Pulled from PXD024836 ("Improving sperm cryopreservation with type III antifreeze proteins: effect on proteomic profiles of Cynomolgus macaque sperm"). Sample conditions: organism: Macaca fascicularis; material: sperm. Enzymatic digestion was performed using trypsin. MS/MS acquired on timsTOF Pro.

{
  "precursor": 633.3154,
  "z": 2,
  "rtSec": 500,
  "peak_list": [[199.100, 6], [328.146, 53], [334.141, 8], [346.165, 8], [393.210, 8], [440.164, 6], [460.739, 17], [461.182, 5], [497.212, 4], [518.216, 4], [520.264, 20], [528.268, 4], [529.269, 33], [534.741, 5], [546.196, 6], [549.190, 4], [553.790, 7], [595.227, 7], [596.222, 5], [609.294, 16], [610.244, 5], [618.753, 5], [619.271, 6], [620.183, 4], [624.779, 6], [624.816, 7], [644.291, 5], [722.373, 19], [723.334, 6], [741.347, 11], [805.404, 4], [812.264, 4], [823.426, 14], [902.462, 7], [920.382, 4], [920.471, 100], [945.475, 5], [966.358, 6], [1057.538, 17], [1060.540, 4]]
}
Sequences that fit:
  HAHPTLSEAFR (confidence 99%)
Mods: none; Chemical formula: C56H84N18O16; Monoisotopic mass: 1264.6313 Da; Share of listed intensity explained: 68%; Precursor neutral mass: 1264.616 Da; Termini: one end was not made by the enzyme
Assigned peaks: 920.471 (y8); 328.146 (b3-H2O); 529.269 (y9²⁺); 520.264 (y9-H2O²⁺); 722.373 (y6); 1057.538 (y9); 460.739 (y8²⁺); 609.294 (y5); 823.426 (y7); 346.165 (b3); 902.462 (y8-H2O); 624.816 (parent-NH3²⁺); 805.404 (y7-H2O)